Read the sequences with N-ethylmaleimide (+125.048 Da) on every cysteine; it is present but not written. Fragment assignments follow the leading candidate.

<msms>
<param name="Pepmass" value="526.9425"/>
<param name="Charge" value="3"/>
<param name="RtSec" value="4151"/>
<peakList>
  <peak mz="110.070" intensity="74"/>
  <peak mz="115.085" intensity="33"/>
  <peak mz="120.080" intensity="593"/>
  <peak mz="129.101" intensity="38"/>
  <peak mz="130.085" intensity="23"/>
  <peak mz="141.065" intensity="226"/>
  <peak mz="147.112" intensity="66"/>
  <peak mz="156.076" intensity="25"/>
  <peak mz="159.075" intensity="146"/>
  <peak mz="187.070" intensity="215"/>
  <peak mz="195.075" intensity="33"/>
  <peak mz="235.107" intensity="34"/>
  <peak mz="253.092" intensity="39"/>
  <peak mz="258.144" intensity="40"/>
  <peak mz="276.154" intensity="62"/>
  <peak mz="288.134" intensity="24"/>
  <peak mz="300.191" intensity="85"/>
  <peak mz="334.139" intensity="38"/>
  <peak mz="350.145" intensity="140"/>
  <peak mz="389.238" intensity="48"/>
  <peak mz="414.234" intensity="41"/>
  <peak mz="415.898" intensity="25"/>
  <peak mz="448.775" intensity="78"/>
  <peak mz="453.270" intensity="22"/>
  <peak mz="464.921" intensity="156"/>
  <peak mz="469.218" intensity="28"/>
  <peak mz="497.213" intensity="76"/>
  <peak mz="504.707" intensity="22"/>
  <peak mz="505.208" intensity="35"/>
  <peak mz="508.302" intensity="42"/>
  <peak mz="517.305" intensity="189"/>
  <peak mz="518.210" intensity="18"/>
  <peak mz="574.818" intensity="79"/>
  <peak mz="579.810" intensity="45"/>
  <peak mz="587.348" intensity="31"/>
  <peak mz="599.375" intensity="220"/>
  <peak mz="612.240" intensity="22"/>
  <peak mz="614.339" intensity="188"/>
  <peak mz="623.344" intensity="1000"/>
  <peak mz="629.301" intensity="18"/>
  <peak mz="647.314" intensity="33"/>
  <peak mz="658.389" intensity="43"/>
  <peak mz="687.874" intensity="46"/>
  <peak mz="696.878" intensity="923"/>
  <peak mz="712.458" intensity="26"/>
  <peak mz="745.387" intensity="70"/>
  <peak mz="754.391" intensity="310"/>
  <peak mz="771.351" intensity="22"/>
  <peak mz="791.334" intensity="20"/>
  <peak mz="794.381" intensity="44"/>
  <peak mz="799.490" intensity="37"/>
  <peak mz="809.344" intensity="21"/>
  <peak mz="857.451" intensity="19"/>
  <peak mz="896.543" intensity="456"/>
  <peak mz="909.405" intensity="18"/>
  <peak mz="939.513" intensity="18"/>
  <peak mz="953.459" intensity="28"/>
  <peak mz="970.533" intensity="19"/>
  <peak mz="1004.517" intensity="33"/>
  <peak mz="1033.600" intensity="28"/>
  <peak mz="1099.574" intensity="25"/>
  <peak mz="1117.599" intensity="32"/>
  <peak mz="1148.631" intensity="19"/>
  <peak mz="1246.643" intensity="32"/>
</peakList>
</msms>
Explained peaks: 147.112 y1 | 276.154 y2 | 389.238 y3 | 599.375 y5 | 300.191 y5++ | 712.458 y6 | 799.490 y7 | 896.543 y8 | 448.775 y8++ | 1033.600 y9 | 517.305 y9++ | 1148.631 y10 | 574.818 y10++ | 623.344 y11++ | 415.898 y11+++ | 696.878 y12++ | 464.921 y12+++ | 754.391 y13++ | 187.070 b2 | 334.139 b3 | 129.101 y1-H2O | 130.085 y1-NH3 | 258.144 y2-H2O | 508.302 y9-H2O++ | 614.339 y11-H2O++ | 687.874 y12-H2O++ | 745.387 y13-H2O++ | 159.075 a2 | 253.092 internal DH | 350.145 internal PDH | 453.270 internal PLLE | 497.213 internal FPDH | 647.314 internal PDHPSI | 110.070 Imm-H | 120.080 Imm-F
Sequence: ADFPDHPSIPLLEK - 0.99
PTMs: none
Chemical formula: C73H111N17O22
Error: -2.1 ppm
Share of listed intensity explained: 85%
Bond coverage: 12 of 13
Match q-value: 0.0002
Source protein: 5-demethoxyubiquinone hydroxylase, mitochondrial (FGENESH: predicted gene_8.303, A0A0K3CIW6)
Taxon: Rhodotorula toruloides
Order not shown by the fragments: P10-L11

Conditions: Organisms in this study: Yarrowia lipolytica and Rhodotorula toruloides. Conditions of this sample: strain: IFO0880; material: cells; method: label-free data-dependent acquisition, Orbitrap Fusion Lumos. Enzyme used for proteolysis: trypsin. Fragmentation method: HCD.